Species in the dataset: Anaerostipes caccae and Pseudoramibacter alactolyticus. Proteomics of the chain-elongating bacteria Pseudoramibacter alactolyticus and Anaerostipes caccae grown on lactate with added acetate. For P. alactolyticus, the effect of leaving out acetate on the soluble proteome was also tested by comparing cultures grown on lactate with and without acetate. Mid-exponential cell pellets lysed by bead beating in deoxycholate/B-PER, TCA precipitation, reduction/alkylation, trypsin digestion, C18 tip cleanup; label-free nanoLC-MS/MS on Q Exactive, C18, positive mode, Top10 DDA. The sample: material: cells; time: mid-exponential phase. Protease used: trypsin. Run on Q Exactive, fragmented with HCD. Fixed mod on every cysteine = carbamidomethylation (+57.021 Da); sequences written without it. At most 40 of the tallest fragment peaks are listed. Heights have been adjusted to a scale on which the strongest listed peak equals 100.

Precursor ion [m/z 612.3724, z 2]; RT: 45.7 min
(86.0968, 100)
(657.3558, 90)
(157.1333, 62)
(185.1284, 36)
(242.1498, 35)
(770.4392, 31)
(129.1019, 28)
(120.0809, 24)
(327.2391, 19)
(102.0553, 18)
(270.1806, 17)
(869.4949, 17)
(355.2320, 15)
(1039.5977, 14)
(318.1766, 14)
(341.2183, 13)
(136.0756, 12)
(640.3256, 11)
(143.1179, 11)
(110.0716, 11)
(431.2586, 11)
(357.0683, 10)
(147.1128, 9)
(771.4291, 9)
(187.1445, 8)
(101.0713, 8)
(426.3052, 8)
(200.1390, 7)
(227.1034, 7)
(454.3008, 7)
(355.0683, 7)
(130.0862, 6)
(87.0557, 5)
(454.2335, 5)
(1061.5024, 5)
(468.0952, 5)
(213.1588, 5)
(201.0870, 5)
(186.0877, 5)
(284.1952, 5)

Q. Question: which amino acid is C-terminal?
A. Lysine, i.e. K.

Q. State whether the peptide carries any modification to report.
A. Negative.

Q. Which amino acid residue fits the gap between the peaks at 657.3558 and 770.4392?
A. The distance between the peaks is 113.0834, which fits the residue mass of leucine or isoleucine (L/I), 113.0841.

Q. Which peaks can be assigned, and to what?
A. y1 147.1128, y3 318.1766, y4 431.2586, y6 657.3558, y7 770.4392, b2 185.1284, b3 242.1498, b4 355.2320, b5 454.3008, y1-H2O 129.1019, y1-NH3 130.0862, y6-NH3 640.3256, a2 157.1333, a4 327.2391, a5 426.3052, int LV 213.1588, int PE 227.1034, int GLV 270.1806, int IGL 284.1952, immonium L/I 86.0968, immonium N 87.0557, immonium E 102.0553

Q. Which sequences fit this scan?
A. AIGLVIPELNGK [99%]